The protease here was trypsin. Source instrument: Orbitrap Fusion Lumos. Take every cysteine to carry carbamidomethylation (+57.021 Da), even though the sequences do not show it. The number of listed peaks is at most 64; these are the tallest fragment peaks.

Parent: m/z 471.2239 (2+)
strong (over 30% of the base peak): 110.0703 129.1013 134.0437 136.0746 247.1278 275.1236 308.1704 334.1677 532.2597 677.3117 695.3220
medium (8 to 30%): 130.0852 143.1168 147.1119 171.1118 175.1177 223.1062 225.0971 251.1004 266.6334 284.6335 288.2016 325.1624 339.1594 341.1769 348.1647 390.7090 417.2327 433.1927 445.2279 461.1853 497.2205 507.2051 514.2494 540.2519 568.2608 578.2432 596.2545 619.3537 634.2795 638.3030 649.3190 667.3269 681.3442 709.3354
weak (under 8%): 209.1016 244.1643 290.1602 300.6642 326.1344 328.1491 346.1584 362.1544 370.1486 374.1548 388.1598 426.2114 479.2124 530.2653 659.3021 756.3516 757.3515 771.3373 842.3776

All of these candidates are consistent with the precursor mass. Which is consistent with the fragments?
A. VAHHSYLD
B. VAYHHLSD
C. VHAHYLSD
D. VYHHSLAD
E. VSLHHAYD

Chosen: A (VAHHSYLD).

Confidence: very high, 99%
Ion assignments: 110.07 (H immonium), 134.04 (y1), 136.07 (Y immonium), 143.12 (a2), 171.11 (b2), 209.10 (int(AH)), 223.11 (int(SY-CO)), 225.10 (int(HS)), 247.13 (y2), 251.10 (int(SY)), 266.63 (b5++), 275.12 (int(HH)), 290.16 (b3-H2O), 308.17 (b3), 339.16 (b6-H2O++), 346.16 (int(AHH)), 348.16 (b6++), 362.15 (int(HHS)), 370.15 (int(HSY-H2O)), 388.16 (int(HSY)), 417.23 (a4), 433.19 (int(AHHS)), 445.23 (b4), 479.21 (y4-H2O), 497.22 (y4), 514.25 (b5-H2O), 532.26 (b5), 634.28 (y5), 667.33 (a6), 677.31 (b6-H2O), 695.32 (b6), 771.34 (y6), 842.38 (y7)